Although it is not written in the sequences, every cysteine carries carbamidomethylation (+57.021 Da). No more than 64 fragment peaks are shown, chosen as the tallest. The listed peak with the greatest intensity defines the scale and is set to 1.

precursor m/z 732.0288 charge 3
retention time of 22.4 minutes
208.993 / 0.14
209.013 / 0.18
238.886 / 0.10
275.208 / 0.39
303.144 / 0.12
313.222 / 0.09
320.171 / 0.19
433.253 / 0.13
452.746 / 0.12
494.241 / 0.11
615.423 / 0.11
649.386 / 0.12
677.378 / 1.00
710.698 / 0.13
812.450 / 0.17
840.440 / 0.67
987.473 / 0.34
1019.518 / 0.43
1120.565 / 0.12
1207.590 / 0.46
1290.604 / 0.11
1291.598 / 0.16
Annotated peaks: 275.208 y2 | 615.423 y5 | 452.746 y7++ | 1019.518 y8 | 1120.565 y9 | 1207.590 y10 | 320.171 b2 | 433.253 b3 | 677.378 b5 | 840.440 b6 | 987.473 b7 | 494.241 b7++ | 303.144 b2-NH3 | 649.386 a5 | 812.450 a6 | 710.698 p-CH4SO+++
Candidate sequences:
* YRIPFYM[Oxidation]STDCENLLKK (0.99)
Chemical formula: C98H152N24O29S2
Theoretical neutral mass: 2193.0598 Da
Error: +2.2 ppm
Matched intensity: 86%
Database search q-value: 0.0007
Order taken from the database: Y1-R2, P4-F5, C11-E12, N13-L15

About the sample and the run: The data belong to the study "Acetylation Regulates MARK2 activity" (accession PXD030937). Material from Homo sapiens was analysed. The study tests whether the acetyltransferase CBP acetylates the tau kinase MARK2 and how this changes MARK2 phosphorylation. Catalytically inactive MARK2 (K82R) was expressed in 293A cells alone or together with wild-type CBP, immunopurified, gel-excised and mapped for acetylation and phosphorylation sites by LC-MS/MS. Experimental condition: strain: 293A; material: immunopurified MARK2 gel band from transfected cells; genotype: MARK2-K82R (kinase inactive) overexpression. Proteins were cut into peptides with trypsin. Acquired on Q Exactive HF with HCD.